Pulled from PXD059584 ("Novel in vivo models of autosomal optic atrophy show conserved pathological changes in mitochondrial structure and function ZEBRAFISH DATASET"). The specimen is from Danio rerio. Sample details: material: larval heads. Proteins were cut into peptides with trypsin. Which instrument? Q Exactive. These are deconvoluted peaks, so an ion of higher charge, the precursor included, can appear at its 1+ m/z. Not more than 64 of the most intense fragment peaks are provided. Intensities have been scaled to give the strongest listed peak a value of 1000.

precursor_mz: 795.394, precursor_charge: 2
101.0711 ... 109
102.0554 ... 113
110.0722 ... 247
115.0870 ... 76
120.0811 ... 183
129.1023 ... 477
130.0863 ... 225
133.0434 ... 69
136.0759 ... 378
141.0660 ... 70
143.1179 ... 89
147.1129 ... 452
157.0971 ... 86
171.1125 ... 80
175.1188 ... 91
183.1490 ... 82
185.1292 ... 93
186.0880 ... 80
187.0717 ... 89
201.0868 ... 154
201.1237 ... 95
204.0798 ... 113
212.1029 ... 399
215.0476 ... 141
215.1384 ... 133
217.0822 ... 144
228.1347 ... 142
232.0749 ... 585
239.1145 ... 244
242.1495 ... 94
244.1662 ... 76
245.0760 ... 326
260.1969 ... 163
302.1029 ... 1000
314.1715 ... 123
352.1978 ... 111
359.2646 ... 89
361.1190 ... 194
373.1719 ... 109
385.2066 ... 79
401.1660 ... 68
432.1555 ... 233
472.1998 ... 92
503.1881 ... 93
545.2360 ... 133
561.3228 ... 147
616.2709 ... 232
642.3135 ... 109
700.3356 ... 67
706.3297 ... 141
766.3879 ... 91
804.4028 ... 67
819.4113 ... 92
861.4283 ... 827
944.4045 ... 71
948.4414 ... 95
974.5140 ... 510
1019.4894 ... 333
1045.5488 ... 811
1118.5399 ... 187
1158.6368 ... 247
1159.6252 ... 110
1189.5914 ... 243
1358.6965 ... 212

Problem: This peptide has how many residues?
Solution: It has 15 residues.

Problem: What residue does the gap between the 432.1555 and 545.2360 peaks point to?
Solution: Here the gap is 113.0805, a match for leucine or isoleucine (L/I) with its residue mass of 113.0841.

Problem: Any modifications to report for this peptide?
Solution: Yes. Modification list: carbamidomethylation on C2.

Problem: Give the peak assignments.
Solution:
147.1129 → y1
260.1969 → y2
359.2646 → y3
561.3228 → y5
804.4028 → y7
861.4283 → y8
974.5140 → y9
1045.5488 → y10
1158.6368 → y11
1358.6965 → y13
232.0749 → b2
432.1555 → b4
545.2360 → b5
616.2709 → b6
129.1023 → y1-H2O
130.0863 → y1-NH3
204.0798 → a2
242.1495 → int. ALG
314.1715 → int. AEL
361.1190 → int. C(+57.02)AE
385.2066 → int. AELA
101.0711 → Imm-Q
102.0554 → Imm-E
133.0434 → Imm-C(cam)

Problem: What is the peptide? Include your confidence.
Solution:
1) AC(+57.02)AELALGQDSDVLK	high, 98%

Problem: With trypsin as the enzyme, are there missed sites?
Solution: Zero.